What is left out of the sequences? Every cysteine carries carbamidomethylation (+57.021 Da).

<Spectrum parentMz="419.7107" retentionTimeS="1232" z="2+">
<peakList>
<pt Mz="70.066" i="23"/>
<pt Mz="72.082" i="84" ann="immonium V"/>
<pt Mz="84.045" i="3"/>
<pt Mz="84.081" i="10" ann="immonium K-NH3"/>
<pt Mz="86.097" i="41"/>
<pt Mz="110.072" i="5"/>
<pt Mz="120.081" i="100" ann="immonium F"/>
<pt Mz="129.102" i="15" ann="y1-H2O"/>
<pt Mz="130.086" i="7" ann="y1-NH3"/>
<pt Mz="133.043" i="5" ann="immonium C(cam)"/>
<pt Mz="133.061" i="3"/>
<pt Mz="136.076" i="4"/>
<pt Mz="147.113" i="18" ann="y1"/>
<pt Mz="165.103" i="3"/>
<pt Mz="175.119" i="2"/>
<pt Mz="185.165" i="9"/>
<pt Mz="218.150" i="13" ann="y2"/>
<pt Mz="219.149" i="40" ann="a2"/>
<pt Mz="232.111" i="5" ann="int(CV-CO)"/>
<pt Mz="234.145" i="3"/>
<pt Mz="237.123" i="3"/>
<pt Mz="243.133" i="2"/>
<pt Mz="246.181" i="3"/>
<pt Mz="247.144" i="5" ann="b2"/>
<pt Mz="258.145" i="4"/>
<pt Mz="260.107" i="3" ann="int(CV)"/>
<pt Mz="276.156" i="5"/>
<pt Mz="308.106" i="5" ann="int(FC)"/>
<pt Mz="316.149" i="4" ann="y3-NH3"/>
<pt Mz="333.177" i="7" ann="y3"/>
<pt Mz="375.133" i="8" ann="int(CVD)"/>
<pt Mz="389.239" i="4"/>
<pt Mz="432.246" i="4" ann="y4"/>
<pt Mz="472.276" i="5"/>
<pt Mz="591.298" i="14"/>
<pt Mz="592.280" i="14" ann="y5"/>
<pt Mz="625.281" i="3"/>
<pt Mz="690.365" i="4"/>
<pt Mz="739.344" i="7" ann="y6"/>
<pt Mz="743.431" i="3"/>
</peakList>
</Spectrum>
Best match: VFCVDAK (confident, 99%)
Molecular formula: C37H59N9O11S
Monoisotopic mass: 837.4055 Da
Error: +1.6 ppm
Explained intensity: 71%
Bond coverage: 6 of 6
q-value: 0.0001

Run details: Protease used: trypsin. Dissociation method: HCD.